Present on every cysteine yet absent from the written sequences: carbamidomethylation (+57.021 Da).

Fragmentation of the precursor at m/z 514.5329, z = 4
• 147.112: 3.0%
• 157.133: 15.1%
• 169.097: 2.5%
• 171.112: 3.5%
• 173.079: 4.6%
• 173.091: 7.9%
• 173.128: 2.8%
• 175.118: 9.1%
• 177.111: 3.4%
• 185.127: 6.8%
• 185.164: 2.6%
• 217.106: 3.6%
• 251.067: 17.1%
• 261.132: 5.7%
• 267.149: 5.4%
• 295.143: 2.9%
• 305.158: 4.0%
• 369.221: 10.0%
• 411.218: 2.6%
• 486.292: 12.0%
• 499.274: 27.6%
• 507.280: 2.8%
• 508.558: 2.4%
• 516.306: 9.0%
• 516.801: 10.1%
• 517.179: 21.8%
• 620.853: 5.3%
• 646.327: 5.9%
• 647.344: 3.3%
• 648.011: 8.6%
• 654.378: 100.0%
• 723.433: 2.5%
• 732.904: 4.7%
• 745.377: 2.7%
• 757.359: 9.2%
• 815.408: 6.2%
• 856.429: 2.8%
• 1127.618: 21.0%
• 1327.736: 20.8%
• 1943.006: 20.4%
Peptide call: LGKYEHSISVRPQQLSGR [high, 90%]
Modified residues: none; Calculated mass: 2054.1021 Da; Error: +0.2 ppm; Explained intensity: 26%; Backbone bonds with an ion: 8 of 17; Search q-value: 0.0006; Source protein: Inter-alpha-trypsin inhibitor heavy chain H5 (ITIH5, Q86UX2); Protein's organism: Homo sapiens; Order taken from the database: K3-E5, S9-Q13, Q14-G17
Peak identities:
* 171.112 = b2
* 175.118 = y1
* 499.274 = b13^3
* 620.853 = y11^2
* 648.011 = y17^3
* 732.904 = y13^2
* 815.408 = b7
* 1127.618 = y10
* 1327.736 = y12

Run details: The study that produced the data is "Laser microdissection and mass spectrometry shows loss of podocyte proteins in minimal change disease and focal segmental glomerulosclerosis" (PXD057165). This sample is of Homo sapiens origin. Experimental condition: material: kidney glomeruli (laser-microdissected, FFPE biopsy); clinical group: membranous nephropathy. The proteins were cleaved with trypsin. Recorded on Q Exactive.